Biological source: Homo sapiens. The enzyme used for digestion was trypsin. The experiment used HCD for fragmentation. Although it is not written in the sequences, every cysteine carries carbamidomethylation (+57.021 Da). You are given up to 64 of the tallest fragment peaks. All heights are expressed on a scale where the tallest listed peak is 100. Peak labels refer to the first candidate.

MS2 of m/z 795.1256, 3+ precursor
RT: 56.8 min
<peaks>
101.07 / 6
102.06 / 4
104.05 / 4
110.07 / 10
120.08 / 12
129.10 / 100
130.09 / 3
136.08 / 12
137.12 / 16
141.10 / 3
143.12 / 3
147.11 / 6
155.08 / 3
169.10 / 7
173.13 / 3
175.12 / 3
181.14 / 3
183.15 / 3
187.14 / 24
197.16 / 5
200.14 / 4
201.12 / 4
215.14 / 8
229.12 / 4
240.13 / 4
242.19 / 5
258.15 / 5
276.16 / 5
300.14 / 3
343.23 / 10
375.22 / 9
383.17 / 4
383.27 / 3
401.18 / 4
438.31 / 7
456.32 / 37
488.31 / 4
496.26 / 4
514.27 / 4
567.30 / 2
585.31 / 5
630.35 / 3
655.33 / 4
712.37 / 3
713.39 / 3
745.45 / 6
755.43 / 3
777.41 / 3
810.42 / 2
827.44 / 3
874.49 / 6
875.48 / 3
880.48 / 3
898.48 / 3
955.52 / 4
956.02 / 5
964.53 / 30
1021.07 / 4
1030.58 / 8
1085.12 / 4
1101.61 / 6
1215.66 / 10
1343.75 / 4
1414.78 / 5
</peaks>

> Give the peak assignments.
immonium E (102.06) | immonium M (104.05) | y1-H2O (129.10) | y1-NH3 (130.09) | internal PA-CO (141.10) | y1 (147.11) | internal PA (169.10) | internal SL-CO (173.13) | a2 (187.14) | internal AK (200.14) | internal SL (201.12) | b2 (215.14) | internal VE (229.12) | internal LK (242.19) | y2-H2O (258.15) | y2 (276.16) | internal PAM (300.14) | b3 (343.23) | y3 (375.22) | internal PAMT (401.18) | b4-H2O (438.31) | b4 (456.32) | y4 (488.31) | internal PAMTI (514.27) | internal PAMTIA (585.31) | y7 (745.45) | y15-H2O²⁺ (755.43) | y8 (874.49) | y17²⁺ (880.48) | y19-H2O²⁺ (955.52) | y19-NH3²⁺ (956.02) | y19²⁺ (964.53) | y20²⁺ (1021.07) | y10 (1030.58) | y21²⁺ (1085.12) | y11 (1101.61) | y12 (1215.66) | y13 (1343.75) | y14 (1414.78)

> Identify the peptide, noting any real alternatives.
{"TLKIPAMTIAKNAGVEGSLIVEK": 0.99}

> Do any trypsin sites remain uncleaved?
2, C-terminal to K3 and K11.

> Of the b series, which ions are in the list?
b2, b3 and b4.

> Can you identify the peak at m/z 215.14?
Ion: b2. m/z: 215.14. Corresponds to the first 2 residues (TL), charge 1+.

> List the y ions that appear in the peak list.
y1, y2, y3, y4, y7, y8, y10, y11, y12, y13, y14, y17, y19, y20 and y21.